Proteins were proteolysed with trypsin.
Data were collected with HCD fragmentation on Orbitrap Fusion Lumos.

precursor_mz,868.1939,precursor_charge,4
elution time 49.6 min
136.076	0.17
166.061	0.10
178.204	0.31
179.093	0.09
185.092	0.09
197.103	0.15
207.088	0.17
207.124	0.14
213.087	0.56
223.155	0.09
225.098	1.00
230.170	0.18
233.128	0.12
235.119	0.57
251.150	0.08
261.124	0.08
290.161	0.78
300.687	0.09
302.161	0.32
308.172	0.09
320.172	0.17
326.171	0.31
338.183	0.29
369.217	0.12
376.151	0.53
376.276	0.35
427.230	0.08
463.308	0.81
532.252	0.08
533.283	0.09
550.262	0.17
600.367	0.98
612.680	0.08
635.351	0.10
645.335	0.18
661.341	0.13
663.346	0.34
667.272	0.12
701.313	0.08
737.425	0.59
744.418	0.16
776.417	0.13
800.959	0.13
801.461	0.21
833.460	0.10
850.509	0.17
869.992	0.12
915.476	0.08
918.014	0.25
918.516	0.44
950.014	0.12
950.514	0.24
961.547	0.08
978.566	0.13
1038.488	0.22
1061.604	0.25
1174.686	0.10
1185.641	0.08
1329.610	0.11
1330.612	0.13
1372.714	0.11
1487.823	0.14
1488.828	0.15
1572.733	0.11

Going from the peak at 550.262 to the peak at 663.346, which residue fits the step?
They sit 113.084 apart, and that matches leucine or isoleucine (L/I) (residue mass 113.084).

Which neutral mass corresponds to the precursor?
3468.746 Da, calculated as (m/z − 1.00728) × 4.

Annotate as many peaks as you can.
mz,ion
376.28,y1
463.31,y2
600.37,y3
300.69,y3^2
737.43,y4
369.22,y4^2
850.51,y5
978.57,y6
776.42,y11^2
950.01,y14^2
225.10,b2
338.18,b3
550.26,b5
663.35,b6
1038.49,b9
1329.61,b12
223.16,y2-18^2
961.55,y6-17
1061.60,y7-64
1174.69,y8-64
1487.82,y11-64
744.42,y11-64^2
918.01,y14-64^2
207.09,b2-18
320.17,b3-18
532.25,b5-18
645.34,b6-18
197.10,a2
635.35,a6
185.09,internal PD-28
207.12,internal PH-28
213.09,internal PD
233.13,internal PY-28
235.12,internal PH
251.15,internal HI
261.12,internal PY
326.17,internal LPD
376.15,internal PYD
427.23,internal INAQ
533.28,internal PHINA
661.34,internal PHINAQ
667.27,internal PYDYGA
701.31,internal PDLPYD
136.08,immonium Y
230.17,cleaved tag
918.52,y14-64^2 iso1
950.51,y14^2 iso1
1330.61,b12 iso1
1488.83,y11-64 iso1

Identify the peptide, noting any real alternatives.
  HSLPDLPYDYGALEPHINAQIM[+15.9949]QLHHSK[+229.1629]	98%

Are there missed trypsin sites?
No site was missed.